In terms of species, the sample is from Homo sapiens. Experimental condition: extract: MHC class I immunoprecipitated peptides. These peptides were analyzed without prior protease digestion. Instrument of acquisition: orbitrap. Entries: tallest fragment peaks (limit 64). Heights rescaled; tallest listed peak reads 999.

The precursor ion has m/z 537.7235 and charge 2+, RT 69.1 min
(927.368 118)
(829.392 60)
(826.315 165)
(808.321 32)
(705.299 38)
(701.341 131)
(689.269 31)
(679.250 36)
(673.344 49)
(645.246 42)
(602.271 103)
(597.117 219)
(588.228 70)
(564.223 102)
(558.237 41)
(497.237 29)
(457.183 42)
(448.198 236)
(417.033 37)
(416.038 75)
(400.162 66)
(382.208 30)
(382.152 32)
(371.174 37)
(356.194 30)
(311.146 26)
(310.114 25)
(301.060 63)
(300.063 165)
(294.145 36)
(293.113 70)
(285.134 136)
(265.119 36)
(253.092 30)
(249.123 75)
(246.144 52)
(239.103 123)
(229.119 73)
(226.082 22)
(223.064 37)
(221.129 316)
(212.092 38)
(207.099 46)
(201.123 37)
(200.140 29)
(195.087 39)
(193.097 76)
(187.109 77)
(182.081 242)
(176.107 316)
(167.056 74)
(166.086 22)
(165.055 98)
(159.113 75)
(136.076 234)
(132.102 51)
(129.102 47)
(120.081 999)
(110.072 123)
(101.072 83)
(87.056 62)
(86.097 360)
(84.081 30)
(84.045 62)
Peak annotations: 182.081 is y(1); 239.103 is y(2); 564.223 is y(5); 679.250 is y(6); 826.315 is y(7); 927.368 is y(8); 249.123 is b(2); 705.299 is b(6); 221.129 is a(2); 195.087 is int HG; 253.092 is int DH; 310.114 is int DHG; 400.162 is int FDH; 457.183 is int FDHG; 110.072 is H immonium; 120.081 is F immonium; 136.076 is Y immonium
Proposed peptide: FTFDHGMGY
Reliability: 99%
Lower-ranked matches: none
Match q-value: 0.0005; Protein: F-box only protein 11 (FBXO11, Q86XK2); Organism: Homo sapiens